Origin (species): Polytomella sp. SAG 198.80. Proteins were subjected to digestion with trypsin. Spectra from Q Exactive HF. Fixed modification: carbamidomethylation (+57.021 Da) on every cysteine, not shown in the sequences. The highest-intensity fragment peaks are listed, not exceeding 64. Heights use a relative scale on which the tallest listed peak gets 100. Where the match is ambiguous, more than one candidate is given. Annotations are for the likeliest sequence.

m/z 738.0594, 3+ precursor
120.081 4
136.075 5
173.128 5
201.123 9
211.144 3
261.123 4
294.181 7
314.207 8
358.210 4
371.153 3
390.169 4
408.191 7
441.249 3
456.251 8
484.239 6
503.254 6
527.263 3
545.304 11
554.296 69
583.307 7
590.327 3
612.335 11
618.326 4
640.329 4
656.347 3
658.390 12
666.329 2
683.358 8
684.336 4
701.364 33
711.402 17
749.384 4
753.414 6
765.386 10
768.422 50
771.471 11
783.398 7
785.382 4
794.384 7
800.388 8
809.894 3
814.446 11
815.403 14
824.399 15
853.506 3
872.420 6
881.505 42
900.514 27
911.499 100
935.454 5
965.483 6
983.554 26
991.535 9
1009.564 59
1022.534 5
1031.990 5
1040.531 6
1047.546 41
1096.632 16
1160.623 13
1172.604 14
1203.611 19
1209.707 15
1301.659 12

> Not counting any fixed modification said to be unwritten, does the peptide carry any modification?
No, none to report.

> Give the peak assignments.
[(294.181, "y(2)"), (554.296, "y(4)"), (701.364, "y(5)"), (814.446, "y(6)"), (911.499, "y(7)"), (456.251, "y(7) 2+"), (1040.531, "y(8)"), (1203.611, "y(9)"), (666.329, "y(10) 2+"), (612.335, "b(6)"), (711.402, "b(7)"), (768.422, "b(8)"), (881.505, "b(9)"), (1009.564, "b(10)"), (1301.659, "b(12)"), (684.336, "y(5)-NH3"), (1022.534, "y(8)-H2O"), (853.506, "a(9)"), (211.144, "internal-PL"), (261.123, "internal-PY"), (358.210, "internal-PLF"), (371.153, "internal-PGSE"), (408.191, "internal-FPY"), (484.239, "internal-PGSEL"), (583.307, "internal-PGSELV"), (618.326, "internal-PLFPY"), (120.081, "imm. F"), (136.075, "imm. Y")]

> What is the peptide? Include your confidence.
KPGSELVGLQYEPLFPYFK
Est. probability: 99%
Competing matches: nothing close

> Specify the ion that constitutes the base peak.
m/z 911.499 = y(7); the last 7 residues (PLFPYFK), charge 1+.

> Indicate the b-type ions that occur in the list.
b6, b7, b8, b9, b10 and b12.

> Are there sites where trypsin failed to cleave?
None.